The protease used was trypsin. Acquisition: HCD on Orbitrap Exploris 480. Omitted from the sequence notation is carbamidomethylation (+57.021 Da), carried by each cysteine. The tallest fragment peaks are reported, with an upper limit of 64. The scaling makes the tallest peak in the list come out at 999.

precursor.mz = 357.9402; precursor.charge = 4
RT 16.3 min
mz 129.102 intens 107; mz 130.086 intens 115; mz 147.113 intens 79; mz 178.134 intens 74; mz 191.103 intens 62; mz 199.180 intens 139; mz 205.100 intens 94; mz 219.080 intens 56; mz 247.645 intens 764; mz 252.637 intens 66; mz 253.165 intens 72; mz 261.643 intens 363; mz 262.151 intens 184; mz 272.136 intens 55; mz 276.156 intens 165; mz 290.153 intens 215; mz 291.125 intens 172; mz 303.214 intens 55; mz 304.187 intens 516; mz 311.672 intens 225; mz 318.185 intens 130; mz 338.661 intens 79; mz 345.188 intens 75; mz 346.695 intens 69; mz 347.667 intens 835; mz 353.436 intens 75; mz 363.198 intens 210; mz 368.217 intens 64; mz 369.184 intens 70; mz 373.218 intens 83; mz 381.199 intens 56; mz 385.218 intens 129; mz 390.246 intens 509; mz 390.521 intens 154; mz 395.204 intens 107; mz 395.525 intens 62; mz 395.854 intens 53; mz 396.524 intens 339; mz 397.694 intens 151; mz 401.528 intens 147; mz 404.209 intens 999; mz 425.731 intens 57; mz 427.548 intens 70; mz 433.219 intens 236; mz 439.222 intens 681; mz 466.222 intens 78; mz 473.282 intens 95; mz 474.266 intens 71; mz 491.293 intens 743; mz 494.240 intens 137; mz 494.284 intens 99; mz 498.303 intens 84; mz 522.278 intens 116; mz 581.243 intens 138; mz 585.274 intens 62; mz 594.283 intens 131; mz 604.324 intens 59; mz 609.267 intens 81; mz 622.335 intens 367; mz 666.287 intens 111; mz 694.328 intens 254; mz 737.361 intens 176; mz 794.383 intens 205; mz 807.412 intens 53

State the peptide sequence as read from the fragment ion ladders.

Charge 4+ and m/z 357.9402 put the neutral mass of the precursor at 1427.732 Da.

Starting from water plus a proton (19.018), the y series reads from the C-terminus:
y1 147.113: +128.095 = K
y2 303.214: +156.101 = R
y3 390.246: +87.032 = S
y4 491.293: +101.047 = T
y5 622.335: +131.042 = M
y6 737.361: +115.026 = D
y7 794.383: +57.022 = G
End of the y ladder to MH+: 634.36 = a gap that this step does not resolve

b series read N-terminus first; origin at a proton (1.007):
b ion 498.303: +497.296 = a gap that this step does not resolve
b ion 807.412: +309.109 = a gap that this step does not resolve

Joining the ladders at b 498.303 and y 794.383: 137.06 = H

These singly charged ions give only part of the sequence: <gap 497.296>HGDMTSRK.

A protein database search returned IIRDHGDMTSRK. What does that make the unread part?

497.296: IIRD, 497.296 by calculation
Peptide mass: 1427.730 Da (calculated).

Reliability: 99%
Annotation: 147.11 y1, 303.21 y2, 390.25 y3, 491.29 y4, 622.34 y5, 311.67 y5^2, 737.36 y6, 369.18 y6^2, 794.38 y7, 397.69 y7^2, 466.22 y8^2, 401.53 y10^3, 439.22 y11^3, 498.30 b4, 318.19 b5^2, 346.70 b6^2, 807.41 b7, 404.21 b7^2, 129.10 y1-H2O, 130.09 y1-NH3, 373.22 y3-NH3, 473.28 y4-H2O, 474.27 y4-NH3, 604.32 y5-H2O, 395.20 b7-H2O^2, 199.18 a2, 353.44 precursor-H2O^4, 272.14 int(RD), 345.19 int(TSR), 385.22 int(IRD), 522.28 int(IRDH)